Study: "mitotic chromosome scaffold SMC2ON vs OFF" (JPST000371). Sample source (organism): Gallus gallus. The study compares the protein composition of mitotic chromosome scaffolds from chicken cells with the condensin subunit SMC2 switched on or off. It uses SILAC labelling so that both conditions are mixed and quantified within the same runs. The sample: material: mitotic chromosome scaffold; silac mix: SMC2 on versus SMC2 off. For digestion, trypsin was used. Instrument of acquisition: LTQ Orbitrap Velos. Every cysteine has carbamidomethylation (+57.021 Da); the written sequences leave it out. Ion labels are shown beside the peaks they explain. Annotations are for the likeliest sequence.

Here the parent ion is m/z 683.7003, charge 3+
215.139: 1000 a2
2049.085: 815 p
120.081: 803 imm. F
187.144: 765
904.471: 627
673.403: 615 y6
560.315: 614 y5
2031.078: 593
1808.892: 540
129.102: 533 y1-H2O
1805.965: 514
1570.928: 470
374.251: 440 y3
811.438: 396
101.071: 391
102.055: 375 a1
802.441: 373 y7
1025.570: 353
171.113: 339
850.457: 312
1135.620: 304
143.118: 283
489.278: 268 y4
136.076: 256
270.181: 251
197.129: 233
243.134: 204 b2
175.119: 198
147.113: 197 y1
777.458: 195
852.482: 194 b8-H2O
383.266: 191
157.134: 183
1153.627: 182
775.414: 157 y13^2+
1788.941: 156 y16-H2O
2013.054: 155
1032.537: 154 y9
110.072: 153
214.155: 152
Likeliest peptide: EISGLKELFETELADARK - near certain, 99%
PTMs: none | Calculated monoisotopic mass: 2048.0790 Da | Intensity explained: 46% | Backbone bonds with an ion: 9 of 17 | Protein match: Lamin-B1 (LMNB1, P14731) | Location: 73-90 | Measured neutral mass: 2048.079 Da